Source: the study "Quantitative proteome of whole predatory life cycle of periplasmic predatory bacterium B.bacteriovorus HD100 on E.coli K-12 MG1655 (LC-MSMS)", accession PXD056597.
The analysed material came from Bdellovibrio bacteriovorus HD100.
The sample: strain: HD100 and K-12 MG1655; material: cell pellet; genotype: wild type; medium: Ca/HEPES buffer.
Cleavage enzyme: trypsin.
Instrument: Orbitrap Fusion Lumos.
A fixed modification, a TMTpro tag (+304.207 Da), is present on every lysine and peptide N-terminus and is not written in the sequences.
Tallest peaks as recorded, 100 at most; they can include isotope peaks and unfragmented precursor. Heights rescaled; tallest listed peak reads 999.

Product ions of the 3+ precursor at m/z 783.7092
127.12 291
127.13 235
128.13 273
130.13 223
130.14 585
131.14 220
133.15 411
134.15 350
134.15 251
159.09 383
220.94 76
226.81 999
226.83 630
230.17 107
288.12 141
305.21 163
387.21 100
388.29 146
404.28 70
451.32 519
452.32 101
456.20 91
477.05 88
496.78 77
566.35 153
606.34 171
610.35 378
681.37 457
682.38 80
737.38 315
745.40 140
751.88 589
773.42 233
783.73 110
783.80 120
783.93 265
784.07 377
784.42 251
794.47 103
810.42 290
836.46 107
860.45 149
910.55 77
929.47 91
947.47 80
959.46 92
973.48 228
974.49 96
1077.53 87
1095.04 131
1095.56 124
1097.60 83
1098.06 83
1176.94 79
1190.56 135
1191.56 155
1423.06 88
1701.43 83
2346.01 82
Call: TGFYSSENWYEDDK
Chance of being right: 0.99
PTMs: only the fixed ones | Calculated monoisotopic mass: 2348.1094 Da | Bonds covered: 10 of 13 | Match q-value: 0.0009 | Protein: Prolyl oligopeptidase family protein (Bd3466, Q6MHS4) | Taxon: Bdellovibrio bacteriovorus | Stretches of unproven order: T1-F3, E7-N8
Ion assignments: y1 451.32, y2 566.35, y3 681.37, y4 810.42, y5 973.48, b3 610.35, b4 773.42, b5 860.45, b6 947.47, b8 1190.56, b6-H2O 929.47, immonium W 159.09, intact tag 305.21, reporter 127.12, reporter 127.13, reporter 128.13, reporter 130.13, reporter 130.14, reporter 131.14, reporter 133.15, reporter 134.15, reporter 134.15, y1 isotope 452.32, y3 isotope 682.38, y5 isotope 974.49, b8 isotope 1191.56